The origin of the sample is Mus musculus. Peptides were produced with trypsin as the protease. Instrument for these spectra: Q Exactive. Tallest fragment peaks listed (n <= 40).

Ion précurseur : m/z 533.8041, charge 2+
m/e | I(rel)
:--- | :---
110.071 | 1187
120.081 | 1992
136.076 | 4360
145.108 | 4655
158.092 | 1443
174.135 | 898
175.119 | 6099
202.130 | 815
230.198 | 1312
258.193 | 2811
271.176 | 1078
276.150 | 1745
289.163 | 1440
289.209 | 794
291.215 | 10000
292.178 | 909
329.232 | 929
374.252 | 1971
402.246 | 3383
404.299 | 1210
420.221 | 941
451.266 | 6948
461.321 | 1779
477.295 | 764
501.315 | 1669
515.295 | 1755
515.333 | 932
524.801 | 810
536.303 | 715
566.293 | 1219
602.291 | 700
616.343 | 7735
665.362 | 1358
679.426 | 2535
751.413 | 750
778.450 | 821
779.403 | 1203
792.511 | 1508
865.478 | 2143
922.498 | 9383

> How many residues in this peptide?
Residues: 8.

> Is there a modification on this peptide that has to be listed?
Yes, specifically an iTRAQ 4-plex tag on the N-terminus.

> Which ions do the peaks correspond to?
175.119 -> y1+, 451.266 -> y3+, 566.293 -> y4+, 665.362 -> y5+, 778.450 -> y6+, 865.478 -> y7+, 202.130 -> b1+, 289.163 -> b2+, 402.246 -> b3+, 501.315 -> b4+, 616.343 -> b5+, 779.403 -> b6+, 158.092 -> y1-NH3+, 271.176 -> y2-NH3+, 174.135 -> a1+, 374.252 -> a3+, 751.413 -> a6+, 524.801 -> precursor-H2O++, 136.076 -> immonium Y, 145.108 -> cleaved tag

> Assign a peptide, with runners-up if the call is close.
[iTRAQ4plex]-GSLVDYLR (99%)

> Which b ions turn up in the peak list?
b1, b2, b3, b4, b5 and b6.

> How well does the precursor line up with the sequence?
The error is -0.4 ppm, given a calculated m/z of 533.8043.